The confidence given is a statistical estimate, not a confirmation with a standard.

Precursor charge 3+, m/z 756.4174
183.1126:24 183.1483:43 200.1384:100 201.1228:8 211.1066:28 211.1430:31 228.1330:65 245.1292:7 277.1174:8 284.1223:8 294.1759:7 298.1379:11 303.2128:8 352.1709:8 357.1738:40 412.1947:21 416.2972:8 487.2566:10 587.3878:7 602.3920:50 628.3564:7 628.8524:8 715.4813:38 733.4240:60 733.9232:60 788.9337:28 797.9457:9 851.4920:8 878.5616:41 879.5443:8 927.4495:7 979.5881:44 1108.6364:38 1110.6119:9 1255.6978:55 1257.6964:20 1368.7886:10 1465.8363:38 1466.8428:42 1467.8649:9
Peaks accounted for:
- 303.2128: y2
- 416.2972: y3
- 602.3920: y5
- 715.4813: y6
- 979.5881: y8
- 1108.6364: y9
- 1255.6978: y10
- 628.3564: y10²⁺
- 1368.7886: y11
- 1465.8363: y12
- 733.4240: y12²⁺
- 797.9457: y13²⁺
- 200.1384: y3-NH3²⁺
- 788.9337: y13-H2O²⁺
- 183.1126: internal-LS-H2O
- 183.1483: internal-PL-CO
- 201.1228: internal-LS
- 211.1430: internal-PL
- 228.1330: internal-NL
- 277.1174: internal-FE
- 357.1738: internal-NLE
- 487.2566: internal-EPLF
- 628.8524: y10²⁺ M+1
- 733.9232: y12²⁺ M+1
- 1466.8428: y12 M+1
Interpretation: (ac)-TSSKNLEPLFETYLSVLRK 99%
Calculated mass: 2266.2209 Da; Mass error: +4.2 ppm; Backbone bonds with an ion: 10 of 18; Organism: Homo sapiens; Neutral mass: 2266.230 Da

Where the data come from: Source species: Homo sapiens. The sample: material: urine; method: MStern blot, Q Exactive, 75 min gradient, DDA. For these spectra the fragmentation method was HCD.